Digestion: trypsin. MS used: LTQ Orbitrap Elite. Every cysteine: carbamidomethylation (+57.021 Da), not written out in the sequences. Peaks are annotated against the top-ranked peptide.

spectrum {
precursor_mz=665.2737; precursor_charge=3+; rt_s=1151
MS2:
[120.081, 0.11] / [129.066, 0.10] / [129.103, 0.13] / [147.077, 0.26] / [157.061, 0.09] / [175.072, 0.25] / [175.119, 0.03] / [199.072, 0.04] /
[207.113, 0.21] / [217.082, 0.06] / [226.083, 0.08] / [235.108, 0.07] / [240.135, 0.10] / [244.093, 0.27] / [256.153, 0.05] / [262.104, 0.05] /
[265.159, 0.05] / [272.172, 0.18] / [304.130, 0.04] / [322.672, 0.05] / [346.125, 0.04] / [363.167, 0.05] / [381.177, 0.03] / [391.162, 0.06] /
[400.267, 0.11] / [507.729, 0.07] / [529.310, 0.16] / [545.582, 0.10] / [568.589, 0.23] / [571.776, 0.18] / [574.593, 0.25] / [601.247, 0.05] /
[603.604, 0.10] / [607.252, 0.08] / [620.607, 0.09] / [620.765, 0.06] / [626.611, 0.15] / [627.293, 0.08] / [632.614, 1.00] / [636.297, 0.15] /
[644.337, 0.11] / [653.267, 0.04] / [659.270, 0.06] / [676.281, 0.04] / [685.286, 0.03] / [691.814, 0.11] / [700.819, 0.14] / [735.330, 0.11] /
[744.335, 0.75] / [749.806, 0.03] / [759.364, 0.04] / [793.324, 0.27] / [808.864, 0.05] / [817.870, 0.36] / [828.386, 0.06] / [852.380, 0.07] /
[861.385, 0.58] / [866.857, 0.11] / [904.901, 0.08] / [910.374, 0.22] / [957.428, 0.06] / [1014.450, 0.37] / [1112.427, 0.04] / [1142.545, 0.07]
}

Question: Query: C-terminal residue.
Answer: Arginine, R.

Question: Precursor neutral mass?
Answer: (m/z − 1.00728) × 3 = 1992.799 Da.

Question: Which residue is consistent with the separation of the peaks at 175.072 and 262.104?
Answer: Gap 87.032: serine (S), residue mass 87.032.

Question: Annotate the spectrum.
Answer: 175.119 y1+, 272.172 y2+, 400.267 y3+, 529.310 y4+, 265.159 y4++, 644.337 y5+, 322.672 y5++, 759.364 y6+, 1112.427 y9+, 620.765 y10++, 685.286 y11++, 749.806 y12++, 793.324 y13++, 866.857 y14++, 910.374 y15++, 607.252 y15+++, 175.072 b2+, 262.104 b3+, 256.153 y4-H2O++, 828.386 y7-H3PO4+, 957.428 y8-H3PO4+, 1014.450 y9-H3PO4+, 507.729 y9-H3PO4++, 1142.545 y10-H3PO4+, 571.776 y10-H3PO4++, 636.297 y11-H3PO4++, 676.281 y11-H2O++, 700.819 y12-H3PO4++, 744.335 y13-H3PO4++, 817.870 y14-H3PO4++, 861.385 y15-H3PO4++, 904.901 y16-H3PO4++, 157.061 b2-H2O+, 244.093 b3-H2O+, 391.162 b4-H2O+, 147.077 a2+, 632.614 p-H3PO4+++, 659.270 p-H2O+++, 199.072 int(SE-H2O), 207.113 int(SF-CO), 217.082 int(SE), 235.108 int(SF), 346.125 int(SEE), 120.081 imm(F)

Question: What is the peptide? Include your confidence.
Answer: SSSFSEEKGES(+79.97)DDEKPR (confidence 0.99)